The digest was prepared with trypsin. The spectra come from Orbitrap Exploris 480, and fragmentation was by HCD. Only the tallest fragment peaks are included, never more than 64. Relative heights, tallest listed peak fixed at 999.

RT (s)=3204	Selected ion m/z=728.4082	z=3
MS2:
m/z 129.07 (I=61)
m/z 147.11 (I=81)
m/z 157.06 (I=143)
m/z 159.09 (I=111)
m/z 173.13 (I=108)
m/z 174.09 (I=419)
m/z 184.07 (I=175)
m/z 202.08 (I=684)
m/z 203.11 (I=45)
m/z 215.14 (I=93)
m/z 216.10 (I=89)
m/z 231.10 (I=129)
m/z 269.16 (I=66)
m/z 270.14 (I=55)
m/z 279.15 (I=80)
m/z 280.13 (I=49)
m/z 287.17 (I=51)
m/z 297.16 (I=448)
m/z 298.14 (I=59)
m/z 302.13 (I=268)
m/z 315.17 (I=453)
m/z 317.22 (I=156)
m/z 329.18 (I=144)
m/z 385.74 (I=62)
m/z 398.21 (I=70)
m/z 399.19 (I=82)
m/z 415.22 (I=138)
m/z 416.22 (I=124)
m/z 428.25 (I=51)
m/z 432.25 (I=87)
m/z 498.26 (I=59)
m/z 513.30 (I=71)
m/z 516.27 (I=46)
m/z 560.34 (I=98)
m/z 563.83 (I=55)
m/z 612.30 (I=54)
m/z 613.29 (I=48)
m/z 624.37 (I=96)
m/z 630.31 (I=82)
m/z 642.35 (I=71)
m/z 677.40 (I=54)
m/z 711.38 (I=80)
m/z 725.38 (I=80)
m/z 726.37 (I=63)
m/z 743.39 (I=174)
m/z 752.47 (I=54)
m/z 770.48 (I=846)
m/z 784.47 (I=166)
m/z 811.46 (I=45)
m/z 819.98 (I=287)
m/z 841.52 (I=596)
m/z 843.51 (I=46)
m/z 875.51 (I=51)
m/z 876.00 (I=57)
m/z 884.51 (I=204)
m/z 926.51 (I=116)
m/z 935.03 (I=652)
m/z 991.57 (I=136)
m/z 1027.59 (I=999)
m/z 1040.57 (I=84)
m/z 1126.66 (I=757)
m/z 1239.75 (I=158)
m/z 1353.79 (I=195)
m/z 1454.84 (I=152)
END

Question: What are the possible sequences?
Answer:
1. NSITEALTNIVWAPLKDGLK: very high, 99%

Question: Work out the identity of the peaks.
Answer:
147.11  y1
159.09  Imm-W
174.09  a2
184.07  b2-H2O
202.08  b2
215.14  int IT
216.10  int TN
231.10  int TE
287.17  a3
297.16  b3-H2O
302.13  int TEA
315.17  b3
317.22  y3
329.18  int LTN
385.74  y7^2
398.21  b4-H2O
399.19  b4-NH3
415.22  y4-NH3
416.22  b4
428.25  int TNIV
432.25  y4
560.34  y5
563.83  y10^2
677.40  y12^2
752.47  y7-H2O
770.48  y7
784.47  y14^2
811.46  y15-NH3^2
819.98  y15^2
841.52  y8
875.51  y16-H2O^2
876.00  y16-NH3^2
884.51  y16^2
926.51  y17-NH3^2
935.03  y17^2
991.57  y18^2
1027.59  y9
1126.66  y10
1239.75  y11
1353.79  y12
1454.84  y13

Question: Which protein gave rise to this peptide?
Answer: Phosphoribosylformylglycinamidine synthase (purL, F0RIM6, Cellulophaga lytica), residues 672 to 691.